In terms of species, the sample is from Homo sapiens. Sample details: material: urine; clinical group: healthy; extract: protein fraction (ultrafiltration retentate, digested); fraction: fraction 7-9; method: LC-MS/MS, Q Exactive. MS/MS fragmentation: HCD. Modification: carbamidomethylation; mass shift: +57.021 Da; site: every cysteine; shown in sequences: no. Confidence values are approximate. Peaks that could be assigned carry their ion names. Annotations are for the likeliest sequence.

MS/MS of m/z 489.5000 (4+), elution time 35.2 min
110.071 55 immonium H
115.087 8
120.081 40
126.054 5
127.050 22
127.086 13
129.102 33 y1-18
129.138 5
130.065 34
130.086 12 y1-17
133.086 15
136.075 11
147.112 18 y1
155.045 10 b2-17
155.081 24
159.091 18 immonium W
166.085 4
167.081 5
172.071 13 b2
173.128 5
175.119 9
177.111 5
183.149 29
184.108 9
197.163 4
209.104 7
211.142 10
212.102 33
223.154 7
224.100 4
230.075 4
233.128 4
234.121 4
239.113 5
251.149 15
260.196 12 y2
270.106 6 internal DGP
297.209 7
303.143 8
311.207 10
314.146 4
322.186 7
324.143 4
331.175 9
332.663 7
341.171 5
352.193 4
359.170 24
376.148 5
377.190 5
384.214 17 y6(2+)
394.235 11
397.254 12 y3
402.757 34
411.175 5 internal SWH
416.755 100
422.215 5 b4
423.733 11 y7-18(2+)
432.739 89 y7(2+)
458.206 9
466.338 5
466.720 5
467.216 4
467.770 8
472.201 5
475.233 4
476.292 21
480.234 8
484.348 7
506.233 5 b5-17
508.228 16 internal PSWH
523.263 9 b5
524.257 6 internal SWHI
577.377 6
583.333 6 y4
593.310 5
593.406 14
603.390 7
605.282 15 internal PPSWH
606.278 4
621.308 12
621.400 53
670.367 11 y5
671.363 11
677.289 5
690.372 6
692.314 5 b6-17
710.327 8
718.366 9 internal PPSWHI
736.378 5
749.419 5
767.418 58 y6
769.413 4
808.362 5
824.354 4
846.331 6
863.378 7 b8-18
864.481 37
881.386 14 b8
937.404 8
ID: GNLHTWDGPLPPSWHIK
Match probability: 90%
PTMs: none
Calculated monoisotopic mass: 1953.9850 Da
Intensity explained: 35%
Cleavages seen: 11 of 16
Source protein: Alpha-N-acetylglucosaminidase (NAGLU, P54802)
Location: 205-221
Precursor neutral mass: 1953.971 Da
Order not shown by the fragments: G1-N2, L3-H4, W6-G8, P9-L10